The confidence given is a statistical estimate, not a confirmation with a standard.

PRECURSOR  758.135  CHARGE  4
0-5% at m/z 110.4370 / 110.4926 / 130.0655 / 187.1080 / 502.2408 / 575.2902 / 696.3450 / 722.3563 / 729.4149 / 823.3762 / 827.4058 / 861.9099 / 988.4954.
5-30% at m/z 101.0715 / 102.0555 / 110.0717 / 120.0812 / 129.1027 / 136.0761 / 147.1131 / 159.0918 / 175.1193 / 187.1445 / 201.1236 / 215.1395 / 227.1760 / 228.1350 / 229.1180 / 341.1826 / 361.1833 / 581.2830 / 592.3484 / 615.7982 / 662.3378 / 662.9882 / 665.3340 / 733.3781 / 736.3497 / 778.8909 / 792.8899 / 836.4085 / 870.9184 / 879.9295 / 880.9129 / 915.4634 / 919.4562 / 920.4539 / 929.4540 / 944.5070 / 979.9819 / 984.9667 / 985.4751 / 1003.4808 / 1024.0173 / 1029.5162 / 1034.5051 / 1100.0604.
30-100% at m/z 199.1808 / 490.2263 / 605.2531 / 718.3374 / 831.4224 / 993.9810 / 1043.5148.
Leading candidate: LIDHLHNC(cam)PSFHLSSVEVLILDEADR
Confidence: secure
Intensity explained: 79%
Bond coverage: 16 of 25
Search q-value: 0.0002
Observed mass: 3028.511 Da
Identified fragments: immonium E (102.0555) | immonium H (110.0717) | immonium F (120.0812) | y1 (175.1193) | int SV (187.1080) | a2 (199.1808) | int LS (201.1236) | b2 (227.1760) | int ID (229.1180) | y3 (361.1833) | y4 (490.2263) | b8(2+) (502.2408) | b5 (592.3484) | y5 (605.2531) | b17(3+) (662.9882) | y6 (718.3374) | b12(2+) (736.3497) | b13(2+) (792.8899) | b14-H2O(2+) (827.4058) | y7 (831.4224) | b14(2+) (836.4085) | b15-H2O(2+) (870.9184) | b15(2+) (879.9295) | b16-H2O(2+) (920.4539) | b16(2+) (929.4540) | y8 (944.5070) | b17-H2O(2+) (984.9667) | b8-H2O (985.4751) | b17(2+) (993.9810) | b8 (1003.4808) | b18-H2O(2+) (1034.5051) | b18(2+) (1043.5148) | b19(2+) (1100.0604)

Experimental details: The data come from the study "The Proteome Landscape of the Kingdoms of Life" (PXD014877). The peptides result from digestion with trypsin. The spectra come from Q Exactive, and fragmentation was by HCD.